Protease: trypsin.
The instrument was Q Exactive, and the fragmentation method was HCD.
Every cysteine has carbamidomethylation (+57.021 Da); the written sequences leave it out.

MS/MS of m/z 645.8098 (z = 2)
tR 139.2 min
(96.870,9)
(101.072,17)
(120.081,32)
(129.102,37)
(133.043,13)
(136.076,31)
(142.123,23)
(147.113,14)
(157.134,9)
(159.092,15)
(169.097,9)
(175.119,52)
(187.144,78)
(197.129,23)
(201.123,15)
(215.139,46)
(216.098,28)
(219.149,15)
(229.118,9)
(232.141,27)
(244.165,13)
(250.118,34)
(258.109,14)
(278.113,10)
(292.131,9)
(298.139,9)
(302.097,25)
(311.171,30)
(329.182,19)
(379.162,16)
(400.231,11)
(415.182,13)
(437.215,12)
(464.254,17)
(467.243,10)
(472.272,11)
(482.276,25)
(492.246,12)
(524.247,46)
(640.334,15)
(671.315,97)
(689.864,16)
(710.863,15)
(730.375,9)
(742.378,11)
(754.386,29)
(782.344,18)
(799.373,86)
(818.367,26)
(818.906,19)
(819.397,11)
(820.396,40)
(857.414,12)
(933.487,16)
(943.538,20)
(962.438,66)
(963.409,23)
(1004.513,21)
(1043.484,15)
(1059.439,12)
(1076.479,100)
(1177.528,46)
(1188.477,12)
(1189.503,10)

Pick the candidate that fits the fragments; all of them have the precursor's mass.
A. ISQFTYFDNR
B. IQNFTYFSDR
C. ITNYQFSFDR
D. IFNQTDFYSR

Result: C, ITNYQFSFDR.

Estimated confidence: confident
Ion assignments: 101.072 -> imm Q; 120.081 -> imm F; 136.076 -> imm Y; 175.119 -> y1; 187.144 -> a2; 197.129 -> b2-H2O; 215.139 -> b2; 216.098 -> int(TN); 250.118 -> int(NY-CO); 278.113 -> int(NY); 292.131 -> int(YQ); 311.171 -> b3-H2O; 329.182 -> b3; 379.162 -> int(TNY); 437.215 -> y3; 464.254 -> a4; 492.246 -> b4; 524.247 -> y4; 671.315 -> y5; 782.344 -> y6-NH3; 799.373 -> y6; 962.438 -> y7; 1076.479 -> y8; 1177.528 -> y9